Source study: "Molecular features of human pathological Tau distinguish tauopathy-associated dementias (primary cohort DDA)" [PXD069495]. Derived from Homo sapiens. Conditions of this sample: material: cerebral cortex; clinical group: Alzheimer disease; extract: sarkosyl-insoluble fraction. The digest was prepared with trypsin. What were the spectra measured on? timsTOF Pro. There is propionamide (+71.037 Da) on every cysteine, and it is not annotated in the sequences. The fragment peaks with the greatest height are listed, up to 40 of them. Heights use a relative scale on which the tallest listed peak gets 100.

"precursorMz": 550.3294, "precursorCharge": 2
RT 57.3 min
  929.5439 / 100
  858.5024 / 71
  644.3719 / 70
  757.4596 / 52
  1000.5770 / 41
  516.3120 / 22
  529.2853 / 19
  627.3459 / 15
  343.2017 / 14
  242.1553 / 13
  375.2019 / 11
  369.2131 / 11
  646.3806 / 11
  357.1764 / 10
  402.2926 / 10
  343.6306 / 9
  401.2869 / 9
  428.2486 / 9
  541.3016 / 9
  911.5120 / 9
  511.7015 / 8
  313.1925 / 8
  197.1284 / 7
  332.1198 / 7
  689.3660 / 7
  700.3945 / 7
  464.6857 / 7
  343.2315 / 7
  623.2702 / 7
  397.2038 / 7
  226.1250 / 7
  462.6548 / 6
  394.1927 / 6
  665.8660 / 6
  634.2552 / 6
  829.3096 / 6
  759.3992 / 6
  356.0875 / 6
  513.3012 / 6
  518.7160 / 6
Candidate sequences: {"VAATLQDIIR": "very high"}
PTMs: none
Elemental formula: C48H86N14O15
Monoisotopic mass: 1098.6397 Da
Mass error: +4.1 ppm
Bonds covered: 7 of 9
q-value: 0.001
Peak annotations: 401.2869 y3, 516.3120 y4, 644.3719 y5, 757.4596 y6, 858.5024 y7, 929.5439 y8, 1000.5770 y9, 343.2017 b4, 627.3459 y5-NH3, 357.1764 internal LQD